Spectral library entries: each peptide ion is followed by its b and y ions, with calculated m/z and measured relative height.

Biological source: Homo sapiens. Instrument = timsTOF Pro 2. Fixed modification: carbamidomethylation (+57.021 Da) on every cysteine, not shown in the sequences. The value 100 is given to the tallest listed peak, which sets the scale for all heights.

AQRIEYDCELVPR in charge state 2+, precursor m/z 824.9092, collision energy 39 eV
484.324;100 "y(4)+"
1165.494;75 "b(9)+"
876.421;70 "b(7)+"
1293.614;49 "y(10)+"
1180.530;46 "y(9)+"
1377.647;46 "b(11)+"
356.204;38 "b(3)+"
773.397;33 "y(6)+"
613.367;32 "y(5)+"
272.172;22 "y(2)+"
598.331;20 "b(5)+"

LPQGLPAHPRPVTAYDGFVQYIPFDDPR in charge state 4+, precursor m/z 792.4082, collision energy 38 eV
857.457;100 "b(16)++"
746.347;85 "y(6)+"
649.294;81 "y(5)+"
959.502;78 "b(18)++"
1073.066;76 "b(20)++"
1009.036;63 "b(19)++"
799.944;55 "b(15)++"
272.172;51 "y(2)+"
859.431;47 "y(7)+"
1496.753;46 "b(27)++"
502.226;24 "y(4)+"
1067.611;24 "b(10)+"
885.968;14 "b(17)++"

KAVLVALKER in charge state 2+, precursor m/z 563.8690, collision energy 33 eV
545.341;100 "y(4)+"
616.378;81 "y(5)+"
715.446;77 "y(6)+"
511.360;76 "b(5)+"
828.530;74 "y(7)+"
927.599;66 "y(8)+"
998.636;61 "y(9)+"
412.292;49 "b(4)+"
582.397;49 "b(6)+"
432.257;38 "y(3)+"
695.481;15 "b(7)+"

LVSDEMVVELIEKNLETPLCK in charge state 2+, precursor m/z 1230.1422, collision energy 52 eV
1231.635;100 "y(10)+"
517.280;62 "y(4)+"
544.261;57 "b(5)+"
1344.719;29 "y(11)+"
307.143;18 "y(2)+"
974.498;13 "y(8)+"
1115.565;13 "b(10)+"